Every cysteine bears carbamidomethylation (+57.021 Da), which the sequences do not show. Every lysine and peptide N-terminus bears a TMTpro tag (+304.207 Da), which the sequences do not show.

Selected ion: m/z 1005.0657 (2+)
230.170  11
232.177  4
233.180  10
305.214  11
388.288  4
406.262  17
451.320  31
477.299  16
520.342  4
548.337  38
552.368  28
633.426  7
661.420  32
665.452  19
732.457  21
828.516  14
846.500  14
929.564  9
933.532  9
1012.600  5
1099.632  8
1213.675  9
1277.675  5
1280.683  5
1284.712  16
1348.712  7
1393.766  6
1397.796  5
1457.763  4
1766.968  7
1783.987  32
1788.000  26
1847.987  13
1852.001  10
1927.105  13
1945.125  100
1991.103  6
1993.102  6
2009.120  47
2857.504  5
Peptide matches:
1) TAAIANSM[+15.9949]TYLTK 99%
Elemental formula: C76[13C]14H151N17[15N]4O27S; Calculated mass: 2008.1160 Da; Mass error: +0.4 ppm; Share of listed intensity explained: 61%; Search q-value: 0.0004; Protein: UDP-glucose ceramide glucosyltransferase-like 1 (UGGT1, A0A9F2N2D3); Species: Python bivittatus; Order taken from the database: none
Annotation: 451.320 y1 | 552.368 y2 | 665.452 y3 | 828.516 y4 | 929.564 y5 | 1277.675 y8 | 1348.712 y9 | 406.262 b1 | 477.299 b2 | 548.337 b3 | 661.420 b4 | 732.457 b5 | 846.500 b6 | 933.532 b7 | 1457.763 b11 | 1012.600 y6-CH4SO | 1099.632 y7-CH4SO | 1213.675 y8-CH4SO | 1284.712 y9-CH4SO | 1397.796 y10-CH4SO | 1280.683 b10-CH4SO | 1393.766 b11-CH4SO | 520.342 a3 | 633.426 a4 | 2009.120 precursor | 305.214 whole tag

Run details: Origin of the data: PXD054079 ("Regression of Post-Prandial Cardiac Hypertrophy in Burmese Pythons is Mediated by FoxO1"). The sample material stems from Python bivittatus. Sample details: material: heart ventricle tissue; mixed: pooled feeding timepoints (TMT multiplex). The proteins underwent trypsin digestion. The instrument used was Q Exactive HF-X. Fragment peaks have been charge-reduced to 1+ wherever their charge could be determined.